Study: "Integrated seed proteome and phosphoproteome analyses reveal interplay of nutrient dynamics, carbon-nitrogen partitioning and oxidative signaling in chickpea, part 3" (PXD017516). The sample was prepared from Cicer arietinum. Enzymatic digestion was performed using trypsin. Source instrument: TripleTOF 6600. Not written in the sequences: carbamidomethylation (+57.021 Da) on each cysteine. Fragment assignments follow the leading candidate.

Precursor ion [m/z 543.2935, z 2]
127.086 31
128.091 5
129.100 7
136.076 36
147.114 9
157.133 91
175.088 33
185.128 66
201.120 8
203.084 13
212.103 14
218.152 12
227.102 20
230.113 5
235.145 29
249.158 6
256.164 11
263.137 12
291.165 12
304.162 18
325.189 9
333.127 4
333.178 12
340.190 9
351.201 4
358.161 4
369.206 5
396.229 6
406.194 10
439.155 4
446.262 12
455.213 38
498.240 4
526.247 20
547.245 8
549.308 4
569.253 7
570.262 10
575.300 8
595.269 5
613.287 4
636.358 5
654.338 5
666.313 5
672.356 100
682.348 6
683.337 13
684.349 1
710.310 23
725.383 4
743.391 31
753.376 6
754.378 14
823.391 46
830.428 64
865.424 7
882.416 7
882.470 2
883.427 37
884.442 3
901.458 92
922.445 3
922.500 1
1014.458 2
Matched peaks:
672.356 y6
901.458 y9
157.133 a2
185.128 b2
830.428 y8
455.213 internal-PELD
743.391 y7
227.102 internal-PE
526.247 internal-PELDA
212.103 internal-ASA-H2O
218.152 y2
333.178 y3
446.262 y4
256.164 b3
147.114 y1
325.189 b4-H2O
575.300 y5
201.120 y2-NH3
129.100 y1-H2O
396.229 b5-H2O
230.113 internal-ASA
654.338 y6-H2O
358.161 internal-ELD
725.383 y7-H2O
884.442 y9-NH3
Leading candidate: ALASAPELDAK, 99%
Molecular formula: C47H80N12O17 | Monoisotopic mass: 1084.5764 Da | Mass error: -3.7 ppm | Explained intensity: 59% | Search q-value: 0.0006 | Protein match: Spermine synthase-like isoform X1 (LOC101503750, A0A1S3E992) | Residues: 36-46 | Organism: Cicer arietinum | Observed mass: 1084.572 Da